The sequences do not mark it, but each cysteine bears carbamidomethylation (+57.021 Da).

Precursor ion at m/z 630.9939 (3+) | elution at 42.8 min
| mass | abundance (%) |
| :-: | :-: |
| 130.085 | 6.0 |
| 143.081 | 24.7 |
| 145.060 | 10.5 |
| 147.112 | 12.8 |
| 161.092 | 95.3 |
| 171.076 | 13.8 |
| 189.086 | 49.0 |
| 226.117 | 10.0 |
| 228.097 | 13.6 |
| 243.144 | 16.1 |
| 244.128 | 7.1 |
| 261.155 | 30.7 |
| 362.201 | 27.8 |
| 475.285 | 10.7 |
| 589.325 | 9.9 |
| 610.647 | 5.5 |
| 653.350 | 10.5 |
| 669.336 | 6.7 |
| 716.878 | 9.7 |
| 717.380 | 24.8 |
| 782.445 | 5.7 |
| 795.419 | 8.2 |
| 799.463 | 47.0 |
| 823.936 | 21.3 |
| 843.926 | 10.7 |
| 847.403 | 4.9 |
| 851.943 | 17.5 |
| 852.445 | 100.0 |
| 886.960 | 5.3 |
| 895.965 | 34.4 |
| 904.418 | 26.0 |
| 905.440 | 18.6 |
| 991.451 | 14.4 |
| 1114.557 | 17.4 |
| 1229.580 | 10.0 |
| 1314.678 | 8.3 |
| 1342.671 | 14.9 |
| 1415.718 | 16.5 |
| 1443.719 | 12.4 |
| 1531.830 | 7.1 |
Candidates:
* TSGGGVQFSRDPLNLTNK: almost certain
PTMs: none; Theoretical neutral mass: 1889.9595 Da; Source protein: Ribosomal eL28/Mak16 domain-containing protein (SMACR_07107, A0A8S8ZJB6); Order not shown by the fragments: T1-S2, G3-V6, Q7-D11, P12-L13
Peak labels:
- 161.092: a2
- 189.086: b2
- 799.463: y7
- 261.155: y2
- 362.201: y3
- 851.943: y16++
- 1415.718: y12-NH3
- 243.144: y2-H2O
- 171.076: b2-H2O
- 228.097: b3-H2O
- 147.112: y1
- 475.285: y4
- 145.060: internal SG
- 589.325: y5
- 716.878: y12++
- 244.128: y2-NH3
- 130.085: y1-NH3
- 782.445: y7-NH3

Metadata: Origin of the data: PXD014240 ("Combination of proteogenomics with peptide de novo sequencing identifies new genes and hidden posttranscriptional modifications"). Material from Sordaria macrospora was analysed. Conditions of this sample: strain: R19027 (wild type); genotype: wild type; genome: PRJNA391581; material: mycelium; time: 7 days; medium: BMM liquid medium; method: trypsin digestion, pH 8. Protein cleavage by trypsin.